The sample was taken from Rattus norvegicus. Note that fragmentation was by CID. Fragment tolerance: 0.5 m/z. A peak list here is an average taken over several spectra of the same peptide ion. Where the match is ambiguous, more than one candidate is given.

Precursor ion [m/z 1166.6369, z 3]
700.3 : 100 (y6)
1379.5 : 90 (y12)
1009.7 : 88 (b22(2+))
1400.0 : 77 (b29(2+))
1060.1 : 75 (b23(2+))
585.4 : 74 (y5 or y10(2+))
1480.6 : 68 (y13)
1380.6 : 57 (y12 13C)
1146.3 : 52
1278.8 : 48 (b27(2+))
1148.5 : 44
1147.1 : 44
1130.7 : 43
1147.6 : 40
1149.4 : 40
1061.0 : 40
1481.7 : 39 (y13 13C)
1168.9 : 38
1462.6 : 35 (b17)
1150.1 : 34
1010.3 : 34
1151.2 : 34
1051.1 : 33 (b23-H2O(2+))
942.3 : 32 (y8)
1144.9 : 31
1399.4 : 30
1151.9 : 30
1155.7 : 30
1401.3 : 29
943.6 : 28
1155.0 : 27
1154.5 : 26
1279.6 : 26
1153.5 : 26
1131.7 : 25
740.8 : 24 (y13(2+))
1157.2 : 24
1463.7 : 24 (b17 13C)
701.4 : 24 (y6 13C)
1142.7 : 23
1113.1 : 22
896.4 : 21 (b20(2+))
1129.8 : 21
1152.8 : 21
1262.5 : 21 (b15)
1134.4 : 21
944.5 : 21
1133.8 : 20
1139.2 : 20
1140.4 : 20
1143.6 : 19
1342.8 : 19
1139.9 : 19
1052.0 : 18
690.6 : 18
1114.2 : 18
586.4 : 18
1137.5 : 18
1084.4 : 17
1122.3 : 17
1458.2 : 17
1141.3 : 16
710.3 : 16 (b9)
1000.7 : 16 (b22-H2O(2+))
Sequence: IGGIGGPSAPAITAVTVNQSLLTPLNLEIDPNAQR - 60%